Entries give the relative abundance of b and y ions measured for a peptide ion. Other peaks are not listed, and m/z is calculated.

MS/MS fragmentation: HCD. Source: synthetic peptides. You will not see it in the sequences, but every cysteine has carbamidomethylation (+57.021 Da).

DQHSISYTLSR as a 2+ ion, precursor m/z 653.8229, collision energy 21
  175.119	2 <y1>
  244.093	8 <b2>
  262.151	3 <y2>
  375.235	2 <y3>
  381.152	27 <b3>
  468.184	15 <b4>
  476.283	4 <y4>
  532.280	100 <y9(2+)>
  581.268	11 <b5>
  596.309	45 <y10(2+)>
  639.346	9 <y5>
  668.300	5 <b6>
  726.378	32 <y6>
  831.363	2 <b7>
  839.462	18 <y7>
  926.494	36 <y8>
  932.411	1 <b8>
  1045.495	1 <b9>
  1063.553	13 <y9>
  1132.527	1 <b10>

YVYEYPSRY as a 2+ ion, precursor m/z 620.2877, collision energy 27
  261.637	1 <y4(2+)>
  263.139	43 <b2>
  343.169	3 <y5(2+)>
  425.214	2 <y3>
  426.202	8 <b3>
  489.222	4 <y7(2+)>
  522.267	56 <y4>
  555.245	7 <b4>
  685.330	55 <y5>
  814.373	35 <y6>
  815.361	8 <b6>
  977.436	100 <y7>
  1076.505	6 <y8>

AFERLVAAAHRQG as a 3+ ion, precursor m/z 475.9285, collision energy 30
  219.113	9 <b2>
  249.133	62 <y4(2+)>
  284.651	41 <y5(2+)>
  309.174	12 <b5(2+)>
  320.170	41 <y6(2+)>
  355.688	29 <y7(2+)>
  358.708	15 <b6(2+)>
  360.199	35 <y3>
  394.227	12 <b7(2+)>
  405.222	3 <y8(2+)>
  429.745	6 <b8(2+)>
  497.258	100 <y4>
  504.257	18 <b4>
  539.815	12 <y10(2+)>
  568.295	85 <y5>
  604.336	88 <y11(2+)>
  611.844	6 <b11(2+)>
  617.341	44 <b5>
  639.332	65 <y6>
  677.871	68 <y12(2+)>
  710.369	62 <y7>
  716.409	47 <b6>
  787.446	50 <b7>
  809.438	6 <y8>
  858.483	38 <b8>
  929.520	18 <b9>

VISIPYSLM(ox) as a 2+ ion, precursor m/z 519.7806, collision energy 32
  166.053	100 <y1>
  213.160	25 <b2>
  279.137	29 <y2>
  300.192	24 <b3>
  366.169	20 <y3>
  626.285	85 <y5>

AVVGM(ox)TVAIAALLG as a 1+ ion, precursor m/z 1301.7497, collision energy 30
  327.203	35 <b4>
  474.238	24 <b5>
  575.286	92 <b6>
  674.354	60 <b7>
  745.391	100 <b8>
  858.475	63 <b9>
  929.512	73 <b10>
  1000.550	58 <b11>

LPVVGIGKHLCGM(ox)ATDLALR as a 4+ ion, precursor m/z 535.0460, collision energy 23
  175.119	5 <y1>
  211.144	11 <b2>
  236.666	8 <y4(2+)>
  288.203	18 <y2>
  294.179	4 <y5(2+)>
  310.213	6 <b3>
  344.703	8 <y6(2+)>
  359.240	60 <y3>
  409.281	5 <b4>
  451.285	1 <b9(2+)>
  460.249	12 <b13(3+)>
  466.302	1 <b5>
  472.324	43 <y4>
  483.928	12 <b14(3+)>
  507.827	2 <b10(2+)>
  517.611	30 <b15(3+)>
  555.953	33 <b16(3+)>
  576.968	5 <y16(3+)>
  587.351	100 <y5>
  587.842	1 <b11(2+)>
  609.990	6 <y17(3+)>
  616.353	2 <b12(2+)>
  643.013	14 <y18(3+)>
  675.364	45 <y19(3+)>
  688.399	19 <y6>
  689.870	13 <b13(2+)>
  725.389	30 <b14(2+)>
  759.436	8 <y7>
  775.913	8 <b15(2+)>
  833.426	48 <b16(2+)>
  864.948	1 <y16(2+)>
  889.968	2 <b17(2+)>

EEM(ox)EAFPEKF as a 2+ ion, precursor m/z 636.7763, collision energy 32
  166.086	28 <y1>
  259.092	17 <b2>
  294.181	64 <y2>
  406.128	5 <b3>
  423.224	11 <y3>
  434.216	2 <y7(2+)>
  520.277	100 <y4>
  535.170	3 <b4>
  606.208	5 <b5>
  667.345	33 <y5>
  738.382	13 <y6>
  753.276	3 <b6>
  867.425	12 <y7>
  1014.460	10 <y8>

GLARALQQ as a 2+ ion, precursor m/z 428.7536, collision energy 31
  147.076	94 <y1>
  171.113	25 <b2>
  242.150	6 <b3>
  275.135	5 <y2>
  291.690	6 <b6(2+)>
  398.251	29 <b4>
  469.288	39 <b5>
  582.372	95 <b6>
  615.357	12 <y5>
  686.394	66 <y6>
  710.431	100 <b7>

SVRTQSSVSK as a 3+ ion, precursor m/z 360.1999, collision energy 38
  147.113	59 <y1>
  172.108	3 <b3(2+)>
  187.108	22 <b2>
  234.145	100 <y2>
  333.213	14 <y3>
  343.209	22 <b3>
  420.245	11 <y4>
  444.257	12 <b4>
  446.746	2 <y8(2+)>
  507.277	6 <y5>
  572.315	12 <b5>
  659.347	16 <b6>
  746.379	3 <b7>